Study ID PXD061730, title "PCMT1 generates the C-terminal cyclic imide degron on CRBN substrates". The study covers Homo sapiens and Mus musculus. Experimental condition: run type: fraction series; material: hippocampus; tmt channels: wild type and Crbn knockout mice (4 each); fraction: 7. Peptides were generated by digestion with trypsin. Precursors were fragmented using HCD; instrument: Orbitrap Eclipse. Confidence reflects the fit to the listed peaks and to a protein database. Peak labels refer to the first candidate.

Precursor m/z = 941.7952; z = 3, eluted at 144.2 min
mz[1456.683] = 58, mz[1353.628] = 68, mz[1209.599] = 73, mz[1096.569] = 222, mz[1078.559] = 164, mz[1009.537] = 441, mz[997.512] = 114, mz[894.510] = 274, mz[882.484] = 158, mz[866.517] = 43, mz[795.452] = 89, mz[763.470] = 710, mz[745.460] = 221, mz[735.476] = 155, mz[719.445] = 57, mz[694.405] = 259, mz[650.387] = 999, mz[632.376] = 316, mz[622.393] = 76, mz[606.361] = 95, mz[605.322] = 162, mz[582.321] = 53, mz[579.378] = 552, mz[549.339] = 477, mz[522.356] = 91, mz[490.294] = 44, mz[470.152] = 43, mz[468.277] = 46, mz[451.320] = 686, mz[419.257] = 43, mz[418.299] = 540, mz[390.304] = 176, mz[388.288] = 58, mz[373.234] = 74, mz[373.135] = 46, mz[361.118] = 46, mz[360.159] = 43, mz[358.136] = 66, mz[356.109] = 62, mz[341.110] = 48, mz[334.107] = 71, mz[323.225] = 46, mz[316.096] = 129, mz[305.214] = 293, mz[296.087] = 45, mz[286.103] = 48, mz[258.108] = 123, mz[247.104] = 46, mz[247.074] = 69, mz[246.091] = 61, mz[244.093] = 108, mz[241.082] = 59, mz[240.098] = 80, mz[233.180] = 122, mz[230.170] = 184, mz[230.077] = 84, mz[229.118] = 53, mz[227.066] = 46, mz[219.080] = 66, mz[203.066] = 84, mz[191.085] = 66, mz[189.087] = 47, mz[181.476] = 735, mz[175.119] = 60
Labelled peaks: 650.387 b3, 763.470 b4, 451.320 y1, 579.378 y3, 418.299 b1, 549.339 b2, 1009.537 b6, 632.376 b3-H2O, 305.214 tag ion, 894.510 b5, 694.405 y4, 1096.569 b7, 745.460 b4-H2O, 390.304 a1, 1078.559 b7-H2O, 882.484 y6, 735.476 a4, 316.096 internal MDS-H2O, 258.108 internal QE, 997.512 y7, 244.093 internal DQ, 522.356 y2, 795.452 y5, 203.066 internal DS, 230.077 internal ND, 240.098 internal QE-H2O, 622.393 a3, 1209.599 b8-H2O, 334.107 internal MDS, 247.074 internal MD, 191.085 internal SM-CO, 219.080 internal SM, 358.136 internal NDQ, 246.091 internal MN, 1456.683 b10, 229.118 internal LD, 189.087 internal ST, 373.135 internal DQE, 361.118 internal MND, 866.517 a5, 360.159 internal IMD
Assignment: (tmtpro)-LMTIMDSMNDQELDSTDGAK(tmtpro)
Chance of being right: 99%
Not ruled out: none close
Modifications: a TMTpro tag on the N-terminus and a TMTpro tag on K20 | Elemental formula: C104[13C]14H197N25[15N]4O43S3 | Matched intensity: 79% | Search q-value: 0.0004 | Precursor neutral mass: 2822.364 Da | Order not shown by the fragments: M8-D10, Q11-L13